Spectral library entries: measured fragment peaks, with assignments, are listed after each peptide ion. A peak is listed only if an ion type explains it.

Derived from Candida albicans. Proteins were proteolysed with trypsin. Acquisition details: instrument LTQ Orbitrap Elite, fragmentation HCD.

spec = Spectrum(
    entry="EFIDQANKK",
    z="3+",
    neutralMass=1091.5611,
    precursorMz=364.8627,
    m_z=[101.072,101.108,102.056,120.082,129.103,130.087,147.114,201.124,229.119,233.166,243.146,244.094,249.124,257.199,259.109,261.159,275.209,286.165,294.677,314.184,315.133,343.679,352.192,372.228,389.253,408.734,429.174,443.266,460.291,571.324,588.350,686.352,703.377],
    abundance=[5.5,1.5,6.0,100.0,31.7,8.1,9.5,6.0,7.2,8.3,6.6,13.2,9.0,2.2,3.2,2.1,8.9,14.6,3.1,1.9,3.6,2.0,13.2,3.3,8.9,7.0,1.5,1.9,19.8,11.3,7.6,5.1,25.1],
    label=["immonium Q","immonium K","a1","immonium F","y1-H2O","y1-NH3","y1","ID-CO internal","ID internal","FI-CO internal","NK internal","DQ internal","a2","y2-H2O","b2-H2O","FI internal","y2","y5-NH3^2","y5^2","ANK internal","DQA internal","y6-NH3^2","y6^2","y3-NH3","y3","y7^2","DQAN internal","y4-NH3","y4","y5-NH3","y5","y6-NH3","y6"]
)
Estimated probability: 99%

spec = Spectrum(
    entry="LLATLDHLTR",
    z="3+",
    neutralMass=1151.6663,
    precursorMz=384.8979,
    m_z=[110.072,112.088,158.094,175.120,199.182,227.177,263.660,276.169,321.174,366.179,377.716,389.253,428.240,454.753,463.759,526.312,641.340,754.425,855.474],
    abundance=[65.2,12.3,19.2,100.0,88.2,20.5,33.9,28.0,19.2,14.6,24.2,30.9,27.3,12.4,26.4,88.2,68.4,46.5,23.0],
    label=["immonium H","immonium R-NH3","y1-NH3","y1","a2","b2","y4^2","y2","y5^2","LDH internal","y6^2","y3","y7^2","y8-H2O^2","y8^2","y4","y5","y6","y7"]
)
Estimated probability: 99%

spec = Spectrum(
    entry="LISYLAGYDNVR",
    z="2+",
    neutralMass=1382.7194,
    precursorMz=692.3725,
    m_z=[136.077,175.120,199.182,227.177,296.198,314.209,346.179,364.192,388.233,723.347,794.384,907.471,1070.536,1157.567],
    abundance=[100.0,47.0,68.9,37.2,18.6,14.1,11.7,17.3,18.0,40.4,55.4,24.4,11.6,38.9],
    label=["immonium Y","y1","a2","b2","b3-H2O","b3","ISY-H2O internal","ISY internal","y3","y6","y7","y8","y9","y10"]
)
Estimated probability: 99%

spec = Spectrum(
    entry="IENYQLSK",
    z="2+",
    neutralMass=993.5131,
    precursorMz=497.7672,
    m_z=[101.072,102.056,129.103,130.087,136.076,147.114,215.140,216.139,234.146,243.135,347.231,406.174,458.265,475.289,638.357,752.398,881.442],
    abundance=[21.2,37.1,100.0,48.6,60.4,77.9,59.7,9.0,19.2,27.6,34.0,27.3,17.6,11.0,11.6,30.7,29.5],
    label=["immonium Q","immonium E","y1-H2O","y1-NH3","immonium Y","y1","a2","y2-H2O","y2","b2","y3","NYQ internal","y4-NH3","y4","y5","y6","y7"]
)
Estimated probability: 99%